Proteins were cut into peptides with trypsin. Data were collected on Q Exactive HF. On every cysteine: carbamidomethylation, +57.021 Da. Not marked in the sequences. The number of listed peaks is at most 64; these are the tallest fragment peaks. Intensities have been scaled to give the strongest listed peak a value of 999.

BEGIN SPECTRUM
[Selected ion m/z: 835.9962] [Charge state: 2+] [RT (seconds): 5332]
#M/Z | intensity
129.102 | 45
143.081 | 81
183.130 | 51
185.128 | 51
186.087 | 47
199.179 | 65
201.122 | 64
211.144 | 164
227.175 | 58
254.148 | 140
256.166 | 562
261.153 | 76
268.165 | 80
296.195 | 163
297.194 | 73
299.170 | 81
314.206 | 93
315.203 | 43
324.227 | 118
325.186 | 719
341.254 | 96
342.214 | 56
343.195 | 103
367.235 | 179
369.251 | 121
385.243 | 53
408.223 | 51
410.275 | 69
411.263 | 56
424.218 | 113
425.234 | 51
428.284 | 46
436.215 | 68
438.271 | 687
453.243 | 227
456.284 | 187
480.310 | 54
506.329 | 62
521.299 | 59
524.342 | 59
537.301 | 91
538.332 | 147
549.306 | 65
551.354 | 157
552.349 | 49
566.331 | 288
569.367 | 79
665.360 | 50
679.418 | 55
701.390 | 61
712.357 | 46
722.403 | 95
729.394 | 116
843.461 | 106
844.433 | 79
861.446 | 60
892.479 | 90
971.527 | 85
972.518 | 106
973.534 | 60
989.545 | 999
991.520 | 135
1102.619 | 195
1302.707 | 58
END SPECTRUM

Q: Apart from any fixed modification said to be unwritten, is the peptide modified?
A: No, there is none to report.

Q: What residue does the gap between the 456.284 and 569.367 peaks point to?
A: A residue mass of 113.084, that of leucine or isoleucine (L/I), matches the observed gap of 113.083.

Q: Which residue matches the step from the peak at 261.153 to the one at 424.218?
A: The gap is 163.065, which matches tyrosine (Y), residue mass 163.063.

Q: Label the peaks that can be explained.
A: 129.102 is y1-H2O, 143.081 is b2, 185.128 is int AL, 186.087 is int GQ, 199.179 is int LL-CO, 201.122 is int LS, 211.144 is int IP, 227.175 is int LL, 256.166 is b3, 261.153 is y2, 268.165 is int IPG, 296.195 is int LLS-H2O, 299.170 is int LGQ, 314.206 is int LLS, 324.227 is int IIP, 325.186 is int PGLG, 341.254 is a4, 369.251 is b4, 385.243 is int ALLS, 424.218 is y3, 428.284 is a5, 438.271 is b5-H2O, 453.243 is int PGLGQ, 456.284 is b5, 537.301 is y4, 551.354 is b6-H2O, 566.331 is int PGLGQI, 569.367 is b6, 665.360 is y5, 892.479 is y8, 972.518 is y9-NH3, 989.545 is y9, 1102.619 is y10

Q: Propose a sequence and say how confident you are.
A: AALLSIIPGLGQIYNK (confident, 99%)